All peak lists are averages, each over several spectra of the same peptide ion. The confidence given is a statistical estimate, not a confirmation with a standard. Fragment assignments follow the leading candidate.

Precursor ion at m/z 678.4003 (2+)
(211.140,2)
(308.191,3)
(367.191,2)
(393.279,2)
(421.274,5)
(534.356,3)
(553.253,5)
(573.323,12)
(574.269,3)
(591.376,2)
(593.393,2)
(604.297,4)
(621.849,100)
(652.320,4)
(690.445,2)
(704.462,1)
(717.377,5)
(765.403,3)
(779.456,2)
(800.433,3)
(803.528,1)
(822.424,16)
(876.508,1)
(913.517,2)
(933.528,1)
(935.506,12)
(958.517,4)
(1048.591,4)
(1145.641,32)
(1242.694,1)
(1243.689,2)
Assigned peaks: 211.140 -> b2+; 308.191 -> b3+; 367.191 -> y3+; 393.279 -> a4+; 421.274 -> b4+; 534.356 -> b5+; 553.253 -> y5+; 573.323 -> y11++; 591.376 -> b6+; 593.393 -> internal-PIIGLV; 621.849 -> y12++; 652.320 -> y6+; 704.462 -> b7+; 765.403 -> y7+; 803.528 -> b8+; 822.424 -> y8+; 935.506 -> y9+; 1048.591 -> y10+; 1145.641 -> y11+; 1242.694 -> y12+; 1243.689 -> y12+ isotope
Best candidate: IPPIIGLVGEGYK
Match confidence: high, 99%
Molecular formula: C65H106N14O17
Backbone bonds with an ion: 9 of 12
Residues the ladder does not order: G9-E10, G11-K13

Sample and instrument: The sample comes from Zea mays. The spectra were recorded with CID fragmentation.